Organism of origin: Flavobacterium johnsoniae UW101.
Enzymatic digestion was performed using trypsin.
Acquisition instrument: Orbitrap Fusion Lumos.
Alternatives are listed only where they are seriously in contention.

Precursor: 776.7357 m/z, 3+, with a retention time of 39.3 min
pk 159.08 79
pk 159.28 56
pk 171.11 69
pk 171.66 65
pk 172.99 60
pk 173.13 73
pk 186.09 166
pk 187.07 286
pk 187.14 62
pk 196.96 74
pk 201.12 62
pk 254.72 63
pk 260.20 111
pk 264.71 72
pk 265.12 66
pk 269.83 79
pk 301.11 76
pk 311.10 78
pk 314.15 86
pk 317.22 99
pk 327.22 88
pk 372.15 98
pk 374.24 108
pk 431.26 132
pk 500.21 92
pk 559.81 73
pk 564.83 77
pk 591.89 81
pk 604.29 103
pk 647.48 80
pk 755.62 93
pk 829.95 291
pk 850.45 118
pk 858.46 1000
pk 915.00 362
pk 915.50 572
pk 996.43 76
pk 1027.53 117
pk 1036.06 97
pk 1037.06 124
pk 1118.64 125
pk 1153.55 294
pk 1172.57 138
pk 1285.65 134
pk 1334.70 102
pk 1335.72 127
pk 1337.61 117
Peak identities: y2 (260.20) | y3 (317.22) | y4 (374.24) | y5 (431.26) | y10 (1118.64) | y12 (1334.70) | y15²⁺ (829.95) | y16²⁺ (858.46) | y17²⁺ (915.00) | y20²⁺ (1036.06) | b2 (187.07) | b5 (372.15) | b6 (500.21) | y20-NH3²⁺ (1027.53) | a2 (159.08) | internal-IG (171.11) | internal-GQ (186.09) | internal-DAGG (301.11) | internal-AGGQ (314.15) | y17²⁺ 13C (915.50)
Peptide call: ADAGGQIGPNLTDDRW(kyn)ILGGGIK
Confidence: 85%
Error: -0.7 ppm
Cleavages seen: 12 of 22
Protein: Cytochrome c, class I (Fjoh_2538, A5FGW1)
Residues: 213-235
Neutral mass: 2327.185 Da
Stretches of unproven order: A1-D2, P9-L11, T12-D13, D14-L18, I22-K23